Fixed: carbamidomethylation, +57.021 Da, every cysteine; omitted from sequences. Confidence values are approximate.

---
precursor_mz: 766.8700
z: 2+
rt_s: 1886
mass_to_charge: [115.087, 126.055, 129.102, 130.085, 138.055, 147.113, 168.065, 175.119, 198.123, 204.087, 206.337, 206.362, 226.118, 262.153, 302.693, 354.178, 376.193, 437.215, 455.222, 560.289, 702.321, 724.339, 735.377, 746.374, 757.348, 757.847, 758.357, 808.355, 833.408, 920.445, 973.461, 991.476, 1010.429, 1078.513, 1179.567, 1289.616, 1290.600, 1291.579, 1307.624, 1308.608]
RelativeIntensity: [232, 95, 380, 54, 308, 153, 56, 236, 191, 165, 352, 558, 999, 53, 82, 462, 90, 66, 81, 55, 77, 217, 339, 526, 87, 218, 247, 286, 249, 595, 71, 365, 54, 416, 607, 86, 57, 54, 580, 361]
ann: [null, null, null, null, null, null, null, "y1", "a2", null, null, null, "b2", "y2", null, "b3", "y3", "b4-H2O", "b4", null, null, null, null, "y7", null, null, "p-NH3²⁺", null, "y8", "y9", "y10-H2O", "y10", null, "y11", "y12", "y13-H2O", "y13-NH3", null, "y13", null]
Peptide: PQQTSASSPSSVNSR
P(correct): 99%
Elemental formula: C60H101N21O26; Precursor mass error: +1.8 ppm; Matched intensity: 59%; Bond coverage: 10 of 14; Protein's organism: Homo sapiens; Order taken from the database: P1-Q2, P9-V12

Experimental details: The sample was taken from Homo sapiens. Sample conditions: strain: OVISE; material: cultured cells; genotype: ARID1A mutant with tet-inducible wild-type ARID1A; treatment: doxycycline (ARID1A induction); dose: 1 µg/ml; time: 96 h; medium: RPMI 1640 with 10% fetal calf serum. Digestion protease: trypsin. MS/MS fragmentation: HCD.